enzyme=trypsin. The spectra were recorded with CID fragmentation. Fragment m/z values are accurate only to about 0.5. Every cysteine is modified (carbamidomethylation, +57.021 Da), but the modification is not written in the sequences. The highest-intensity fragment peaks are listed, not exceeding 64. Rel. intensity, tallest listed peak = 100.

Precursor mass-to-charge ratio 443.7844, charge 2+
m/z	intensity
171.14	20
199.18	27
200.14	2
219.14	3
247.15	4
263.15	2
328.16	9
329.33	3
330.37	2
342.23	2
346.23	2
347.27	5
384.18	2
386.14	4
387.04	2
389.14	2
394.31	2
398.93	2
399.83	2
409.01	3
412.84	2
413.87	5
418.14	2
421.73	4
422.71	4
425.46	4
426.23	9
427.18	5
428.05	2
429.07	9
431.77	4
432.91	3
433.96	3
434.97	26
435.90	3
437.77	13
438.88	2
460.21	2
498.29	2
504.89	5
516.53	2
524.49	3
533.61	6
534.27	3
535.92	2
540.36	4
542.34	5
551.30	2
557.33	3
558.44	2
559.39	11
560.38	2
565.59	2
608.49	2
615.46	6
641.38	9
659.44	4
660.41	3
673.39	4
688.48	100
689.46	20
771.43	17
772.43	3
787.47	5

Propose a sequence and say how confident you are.
1. VVELVTVK, 95%

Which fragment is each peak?
y6+: 688.48
b2+: 199.18
p-H2O++: 434.97
a2+: 171.14
y6+ 13C: 689.46
y5+: 559.39
b3+: 328.16
b6+: 641.38
y5-NH3+: 542.34
y7+: 787.47
y3+: 347.27
b5+: 540.36
y5+ 13C: 560.38

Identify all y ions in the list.
y3, y5, y6 and y7.

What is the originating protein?
Renin receptor (ATP6AP2, O75787), residues 260 to 267.

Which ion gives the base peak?
The peak at m/z 688.48 belongs to y6+, i.e. the last 6 residues (ELVTVK), charge 1+.

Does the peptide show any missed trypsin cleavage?
No site was missed.